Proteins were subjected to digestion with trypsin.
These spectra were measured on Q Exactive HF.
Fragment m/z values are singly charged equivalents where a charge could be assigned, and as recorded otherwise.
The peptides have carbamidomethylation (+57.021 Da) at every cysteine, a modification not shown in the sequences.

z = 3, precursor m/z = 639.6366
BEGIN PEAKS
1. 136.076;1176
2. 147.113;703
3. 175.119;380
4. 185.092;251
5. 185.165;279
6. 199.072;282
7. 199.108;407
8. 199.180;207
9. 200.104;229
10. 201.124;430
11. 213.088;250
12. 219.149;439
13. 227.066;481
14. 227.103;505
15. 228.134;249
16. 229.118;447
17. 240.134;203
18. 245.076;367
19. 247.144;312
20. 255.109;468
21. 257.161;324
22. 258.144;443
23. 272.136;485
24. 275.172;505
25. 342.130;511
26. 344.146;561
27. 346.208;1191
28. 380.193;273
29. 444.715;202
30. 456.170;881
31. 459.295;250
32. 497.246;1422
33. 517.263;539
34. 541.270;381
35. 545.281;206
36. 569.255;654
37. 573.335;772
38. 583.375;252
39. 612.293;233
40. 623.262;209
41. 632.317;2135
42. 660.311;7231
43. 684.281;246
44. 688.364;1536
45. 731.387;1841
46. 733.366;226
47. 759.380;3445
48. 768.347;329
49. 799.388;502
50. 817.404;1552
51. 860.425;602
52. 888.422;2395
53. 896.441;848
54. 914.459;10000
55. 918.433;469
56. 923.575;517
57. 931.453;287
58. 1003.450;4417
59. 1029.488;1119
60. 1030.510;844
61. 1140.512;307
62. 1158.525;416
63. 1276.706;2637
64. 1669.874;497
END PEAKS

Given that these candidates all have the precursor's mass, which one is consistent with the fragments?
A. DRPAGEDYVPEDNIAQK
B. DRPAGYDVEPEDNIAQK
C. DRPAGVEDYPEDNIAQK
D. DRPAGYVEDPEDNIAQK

Chosen: D (DRPAGYVEDPEDNIAQK). Matched b and y ions by option: 11 for A, 12 for B, 11 for C and 18 for D.

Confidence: very high, 99%
Peak labels: imm Y = 136.076 | y1 = 147.113 | int(DP-CO) = 185.092 | int(PE-CO) = 199.108 | int(AQ) = 200.104 | int(VE-CO) = 201.124 | int(DP) = 213.088 | int(ED-H2O) = 227.066 | int(PE) = 227.103 | int(NI) = 228.134 | int(VE) = 229.118 | int(ED) = 245.076 | b2-NH3 = 255.109 | y2-H2O = 257.161 | y2-NH3 = 258.144 | b2 = 272.136 | y2 = 275.172 | int(EDP) = 342.130 | int(VED) = 344.146 | y3 = 346.208 | b7++ = 380.193 | b8++ = 444.715 | int(PEDN) = 456.170 | y4 = 459.295 | b5 = 497.246 | int(PEDNI) = 569.255 | y5 = 573.335 | a6 = 632.317 | b6 = 660.311 | y6 = 688.364 | a7 = 731.387 | b7 = 759.380 | y7-H2O = 799.388 | y7 = 817.404 | a8 = 860.425 | b8 = 888.422 | y8-H2O = 896.441 | y8 = 914.459 | b9 = 1003.450 | y9 = 1029.488 | y10-H2O = 1140.512 | y10 = 1158.525